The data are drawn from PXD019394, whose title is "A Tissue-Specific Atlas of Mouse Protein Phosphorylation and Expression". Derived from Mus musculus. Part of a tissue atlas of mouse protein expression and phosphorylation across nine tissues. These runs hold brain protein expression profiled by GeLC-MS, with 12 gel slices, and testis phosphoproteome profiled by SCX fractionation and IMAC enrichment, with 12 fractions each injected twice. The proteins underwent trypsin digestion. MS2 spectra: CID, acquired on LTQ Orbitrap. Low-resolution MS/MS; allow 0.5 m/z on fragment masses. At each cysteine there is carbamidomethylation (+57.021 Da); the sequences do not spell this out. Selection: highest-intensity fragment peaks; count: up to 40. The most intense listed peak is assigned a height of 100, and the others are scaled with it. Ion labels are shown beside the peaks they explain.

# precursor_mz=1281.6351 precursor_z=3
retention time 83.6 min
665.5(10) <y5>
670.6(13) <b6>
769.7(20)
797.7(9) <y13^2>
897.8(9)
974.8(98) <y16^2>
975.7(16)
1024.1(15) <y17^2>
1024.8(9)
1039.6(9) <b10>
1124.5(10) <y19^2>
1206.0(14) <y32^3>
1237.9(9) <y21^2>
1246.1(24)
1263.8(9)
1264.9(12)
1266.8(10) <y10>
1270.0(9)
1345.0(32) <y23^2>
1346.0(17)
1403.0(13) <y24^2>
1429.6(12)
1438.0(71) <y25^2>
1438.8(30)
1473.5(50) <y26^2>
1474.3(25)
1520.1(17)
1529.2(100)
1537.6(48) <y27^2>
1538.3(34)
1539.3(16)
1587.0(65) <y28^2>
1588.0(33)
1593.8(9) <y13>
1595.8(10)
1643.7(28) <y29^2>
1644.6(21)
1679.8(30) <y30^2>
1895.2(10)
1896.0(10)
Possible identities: {"VEWAALVQAADTLN(+0.98)LAEVPKEPTEGYEHDETFLR": "45%"}
Observed mass: 3841.883 Da